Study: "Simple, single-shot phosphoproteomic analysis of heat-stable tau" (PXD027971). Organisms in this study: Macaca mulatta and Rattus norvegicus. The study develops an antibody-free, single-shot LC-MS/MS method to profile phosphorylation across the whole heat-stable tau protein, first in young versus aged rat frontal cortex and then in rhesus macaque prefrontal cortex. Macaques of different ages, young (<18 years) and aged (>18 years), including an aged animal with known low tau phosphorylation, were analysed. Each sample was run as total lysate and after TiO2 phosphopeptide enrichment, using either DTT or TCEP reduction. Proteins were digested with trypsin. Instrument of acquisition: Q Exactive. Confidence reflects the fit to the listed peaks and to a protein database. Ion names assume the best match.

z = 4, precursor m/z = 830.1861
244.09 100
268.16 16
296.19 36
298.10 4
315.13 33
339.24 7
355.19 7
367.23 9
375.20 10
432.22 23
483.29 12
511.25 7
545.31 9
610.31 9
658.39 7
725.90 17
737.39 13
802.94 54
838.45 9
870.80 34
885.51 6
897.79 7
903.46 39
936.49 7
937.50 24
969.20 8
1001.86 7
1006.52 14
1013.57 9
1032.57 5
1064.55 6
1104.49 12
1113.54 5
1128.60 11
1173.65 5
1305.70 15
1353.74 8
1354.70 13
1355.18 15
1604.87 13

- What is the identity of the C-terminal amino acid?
  Lysine, i.e. K.

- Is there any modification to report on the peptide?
  Yes, modified as follows: phosphorylation on S14.

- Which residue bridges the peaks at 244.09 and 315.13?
  A gap of 71.04 fits alanine (A), residue mass 71.04.

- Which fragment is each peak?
  375.20 → y3
432.22 → y4
545.31 → y5
658.39 → y6
885.51 → y9
1013.57 → y10
1128.60 → y11
1353.74 → y13
725.90 → y14^2+
1604.87 → y16
802.94 → y16^2+
838.45 → y17^2+
937.50 → y19^2+
1113.54 → y22^2+
903.46 → y27^3+
936.49 → y28^3+
1001.86 → y30^3+
244.09 → b2
315.13 → b3
511.25 → b5
610.31 → b6
1064.55 → y22-H3PO4^2+
1305.70 → y27-H3PO4^2+
298.10 → b3-NH3
268.16 → int APV
296.19 → int PVV
355.19 → int PGSL
367.23 → int APVV
483.29 → int PGSLK

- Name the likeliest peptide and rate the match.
  #1 DQAPVVPGSLKGQS[+79.9663]PTAPGPPKDQGAVLLGPMK: 0.90

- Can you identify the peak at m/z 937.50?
  What appears at m/z 937.50 is y19^2+, namely the last 19 residues (PTAPGPPKDQGAVLLGPMK), charge 2+.